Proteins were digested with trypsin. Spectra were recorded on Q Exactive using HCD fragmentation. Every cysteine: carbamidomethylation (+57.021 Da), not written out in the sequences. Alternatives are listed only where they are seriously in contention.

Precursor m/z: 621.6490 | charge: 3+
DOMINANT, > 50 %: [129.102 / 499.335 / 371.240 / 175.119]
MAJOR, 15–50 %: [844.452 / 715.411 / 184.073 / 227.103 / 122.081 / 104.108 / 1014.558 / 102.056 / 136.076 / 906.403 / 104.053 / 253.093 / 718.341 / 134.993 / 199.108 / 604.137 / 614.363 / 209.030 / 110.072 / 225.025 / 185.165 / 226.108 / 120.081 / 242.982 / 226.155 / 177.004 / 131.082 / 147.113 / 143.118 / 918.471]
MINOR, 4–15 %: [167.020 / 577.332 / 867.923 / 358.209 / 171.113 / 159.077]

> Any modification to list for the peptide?
The answer is no.

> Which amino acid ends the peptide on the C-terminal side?
R (arginine).

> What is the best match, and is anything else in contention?
  KPEYEAMGLETDKPVR (confident, 99%)

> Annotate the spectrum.
102.056: Imm-E, 104.053: Imm-M, 136.076: Imm-Y, 143.118: internal-GL-CO, 171.113: internal-GL, 175.119: y1, 199.108: internal-PE-CO, 226.155: b2, 227.103: internal-PE, 358.209: y6(2+), 371.240: y3, 499.335: y4, 614.363: y5, 715.411: y6, 718.341: b6, 844.452: y7, 867.923: y15(2+), 906.403: b8, 1014.558: y9

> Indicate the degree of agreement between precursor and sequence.
Calc. m/z 621.6487, error +0.4 ppm.

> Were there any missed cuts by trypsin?
Missed cleavages: none.

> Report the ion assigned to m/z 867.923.
m/z 867.923 = y15(2+); the last 15 residues (PEYEAMGLETDKPVR), charge 2+.